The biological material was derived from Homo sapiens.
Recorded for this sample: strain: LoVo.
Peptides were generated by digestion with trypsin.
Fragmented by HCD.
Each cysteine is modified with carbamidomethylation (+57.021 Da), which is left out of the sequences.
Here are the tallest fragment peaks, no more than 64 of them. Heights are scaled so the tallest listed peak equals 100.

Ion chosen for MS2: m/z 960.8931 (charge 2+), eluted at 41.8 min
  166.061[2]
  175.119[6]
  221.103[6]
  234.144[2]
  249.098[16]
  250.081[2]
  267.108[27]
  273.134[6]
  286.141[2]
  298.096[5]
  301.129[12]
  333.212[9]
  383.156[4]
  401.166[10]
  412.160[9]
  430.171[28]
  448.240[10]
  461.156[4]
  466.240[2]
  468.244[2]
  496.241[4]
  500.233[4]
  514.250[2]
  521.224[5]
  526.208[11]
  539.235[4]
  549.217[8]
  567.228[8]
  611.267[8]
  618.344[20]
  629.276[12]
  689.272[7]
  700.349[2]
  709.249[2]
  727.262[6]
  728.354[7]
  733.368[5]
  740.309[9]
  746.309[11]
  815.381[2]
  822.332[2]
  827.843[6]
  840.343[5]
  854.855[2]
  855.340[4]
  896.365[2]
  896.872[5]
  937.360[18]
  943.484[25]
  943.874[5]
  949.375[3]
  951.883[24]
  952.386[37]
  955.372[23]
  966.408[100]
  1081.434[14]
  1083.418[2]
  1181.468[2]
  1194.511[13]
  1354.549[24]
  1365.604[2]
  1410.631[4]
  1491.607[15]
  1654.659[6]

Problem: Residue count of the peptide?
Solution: Residues: 14.

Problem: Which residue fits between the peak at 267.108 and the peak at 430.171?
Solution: With a residue mass of 163.063, tyrosine (Y) matches the gap of 163.063.

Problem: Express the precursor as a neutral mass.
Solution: 1919.772 Da, from (m/z − 1.00728) × 2.

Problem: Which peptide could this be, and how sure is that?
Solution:
- EHYHCLDPECNYQR - secure

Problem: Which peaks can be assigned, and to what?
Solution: 175.119 y1; 249.098 b2-H2O; 267.108 b2; 273.134 HY-CO internal; 298.096 HC internal; 301.129 HY internal; 412.160 b3-H2O; 430.171 b3; 461.156 YHC internal; 466.240 y3; 526.208 HCLD internal; 539.235 a4; 549.217 b4-H2O; 567.228 b4; 709.249 b5-H2O; 727.262 b5; 740.309 y5; 746.309 y11++; 822.332 b6-H2O; 827.843 y12++; 840.343 b6; 896.365 y13++; 937.360 b7-H2O; 949.375 y7-NH3; 951.883 precursor-H2O++; 952.386 precursor-NH3++; 955.372 b7; 966.408 y7; 1081.434 y8; 1181.468 b9; 1194.511 y9; 1354.549 y10; 1491.607 y11; 1654.659 y12

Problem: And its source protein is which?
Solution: Zinc finger protein castor homolog 1 (CASZ1, Q86V15), residues 488 to 501.